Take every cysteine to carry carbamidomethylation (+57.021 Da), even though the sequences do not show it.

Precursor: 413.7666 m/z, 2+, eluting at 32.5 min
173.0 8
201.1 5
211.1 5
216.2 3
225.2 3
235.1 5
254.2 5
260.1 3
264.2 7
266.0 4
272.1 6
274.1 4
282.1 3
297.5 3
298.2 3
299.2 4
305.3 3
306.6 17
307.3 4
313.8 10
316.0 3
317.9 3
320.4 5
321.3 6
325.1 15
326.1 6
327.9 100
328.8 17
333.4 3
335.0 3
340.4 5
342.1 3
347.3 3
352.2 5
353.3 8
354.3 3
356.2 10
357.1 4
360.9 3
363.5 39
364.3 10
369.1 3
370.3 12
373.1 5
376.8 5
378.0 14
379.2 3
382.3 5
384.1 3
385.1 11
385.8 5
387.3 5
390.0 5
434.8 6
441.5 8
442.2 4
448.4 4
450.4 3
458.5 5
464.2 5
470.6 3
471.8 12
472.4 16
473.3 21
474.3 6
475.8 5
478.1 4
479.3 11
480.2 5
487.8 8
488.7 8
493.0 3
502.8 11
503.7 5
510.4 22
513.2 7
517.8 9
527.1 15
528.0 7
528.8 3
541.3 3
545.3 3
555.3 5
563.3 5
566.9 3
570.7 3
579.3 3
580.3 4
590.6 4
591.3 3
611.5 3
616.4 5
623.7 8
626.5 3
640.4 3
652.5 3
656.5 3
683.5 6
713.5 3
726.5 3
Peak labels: 272.1: y2 +PR | 713.5: y7 | 299.2: b3 +LKG | 356.2: b4 +G | 555.3: b6 +KA | 652.5: b7 +P | 325.1: y3-H2O | 225.2: b2-NH3
Best match: LKGGKAPR
Certainty: strong
Mods: none; Elemental formula: C36H67N13O9; Error: +0.2 ppm; Cleavages seen: 5 of 7; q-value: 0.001; Species: Homo sapiens; Residues the ladder does not order: K2-G3, K5-A6

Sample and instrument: Biological source: Homo sapiens. Recorded for this sample: extract: chromatin immunoprecipitation, on-bead tryptic digest. Enzyme used for proteolysis: trypsin. Spectra from LTQ Orbitrap Velos, fragmentation method CID. Fragment masses are of low resolution, good to about 0.5 m/z.